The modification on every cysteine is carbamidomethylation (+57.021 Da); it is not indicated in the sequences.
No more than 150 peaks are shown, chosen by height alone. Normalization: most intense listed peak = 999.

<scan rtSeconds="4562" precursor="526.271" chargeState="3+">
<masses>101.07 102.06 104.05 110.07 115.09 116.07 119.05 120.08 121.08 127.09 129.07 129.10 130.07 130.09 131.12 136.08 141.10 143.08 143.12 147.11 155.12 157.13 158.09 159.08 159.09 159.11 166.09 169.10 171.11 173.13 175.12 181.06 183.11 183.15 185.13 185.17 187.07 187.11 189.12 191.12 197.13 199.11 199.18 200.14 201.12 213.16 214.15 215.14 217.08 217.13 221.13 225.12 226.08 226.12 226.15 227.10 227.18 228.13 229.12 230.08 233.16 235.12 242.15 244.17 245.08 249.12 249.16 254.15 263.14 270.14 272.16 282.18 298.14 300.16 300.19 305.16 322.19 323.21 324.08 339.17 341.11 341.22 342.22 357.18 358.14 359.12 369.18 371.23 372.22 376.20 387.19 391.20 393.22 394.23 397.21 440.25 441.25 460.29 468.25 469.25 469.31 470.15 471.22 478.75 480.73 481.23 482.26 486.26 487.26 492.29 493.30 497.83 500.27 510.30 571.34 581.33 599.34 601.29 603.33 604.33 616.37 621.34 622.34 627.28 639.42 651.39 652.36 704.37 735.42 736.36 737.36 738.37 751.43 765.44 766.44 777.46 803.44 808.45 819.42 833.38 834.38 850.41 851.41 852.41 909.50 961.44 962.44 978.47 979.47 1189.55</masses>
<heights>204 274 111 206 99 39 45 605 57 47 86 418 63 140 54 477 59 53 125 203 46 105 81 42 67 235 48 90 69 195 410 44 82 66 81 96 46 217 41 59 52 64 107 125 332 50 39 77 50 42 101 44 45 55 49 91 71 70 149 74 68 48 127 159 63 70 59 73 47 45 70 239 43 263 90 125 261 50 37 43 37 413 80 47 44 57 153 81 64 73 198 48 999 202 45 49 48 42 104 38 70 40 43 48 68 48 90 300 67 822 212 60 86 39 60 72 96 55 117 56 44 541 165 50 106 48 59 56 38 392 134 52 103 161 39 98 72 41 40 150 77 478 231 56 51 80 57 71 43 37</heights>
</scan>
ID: VSLADLQNDEVAFR
Confidence: high
Modified residues: none | Chemical formula: C68H109N19O24 | Backbone bonds with an ion: 12 of 13 | Protein match: Small ribosomal subunit protein eS1 (RPS3A, P61247) | Species: Homo sapiens
Peak labels: {"101.07": "imm Q", "102.06": "imm E", "120.08": "imm F", "121.08": "imm F 13C", "143.12": "int. VA-CO", "157.13": "int. LA-CO", "158.09": "y1-NH3", "159.08": "int. AD-CO", "159.11": "a2", "169.10": "b2-H2O", "171.11": "int. VA", "173.13": "int. SL-CO", "175.12": "y1", "183.11": "int. SL-H2O", "185.13": "int. LA", "187.07": "int. AD", "187.11": "b2", "201.12": "int. SL", "214.15": "int. LQ-CO", "217.08": "int. DE-CO", "229.12": "int. DL", "230.08": "int. ND", "242.15": "int. LQ", "245.08": "int. DE", "254.15": "int. SLA-H2O", "272.16": "int. SLA", "282.18": "b3-H2O", "300.16": "int. LAD", "300.19": "b3", "305.16": "y2-NH3", "322.19": "y2", "341.11": "int. NDE-H2O", "357.18": "int. DLQ", "358.14": "int. QND", "359.12": "int. NDE", "371.23": "b4", "376.20": "y3-NH3", "387.19": "int. SLAD", "393.22": "y3", "394.23": "y3 13C", "468.25": "b5-H2O", "469.25": "b5-H2O 13C", "471.22": "int. DLQN", "480.73": "y8-H2O 2+", "481.23": "y8-H2O 2+ 13C", "486.26": "b5", "487.26": "b5 13C", "492.29": "y4", "493.30": "y4 13C", "571.34": "a6", "581.33": "b6-H2O", "599.34": "b6", "603.33": "y5-H2O", "604.33": "y5-H2O 13C", "621.34": "y5", "622.34": "y5 13C", "736.36": "y6", "737.36": "y6 13C", "738.37": "y6 13C2", "833.38": "y7-NH3", "834.38": "y7-NH3 13C", "850.41": "y7", "851.41": "y7 13C", "852.41": "y7 13C2", "961.44": "y8-NH3", "962.44": "y8-NH3 13C", "978.47": "y8", "979.47": "y8 13C", "1189.55": "y10-NH3"}

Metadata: The material is from Homo sapiens. Sample details: material: bladder tissue; method: LC-MS/MS, Q Exactive HF. Fragmented using HCD.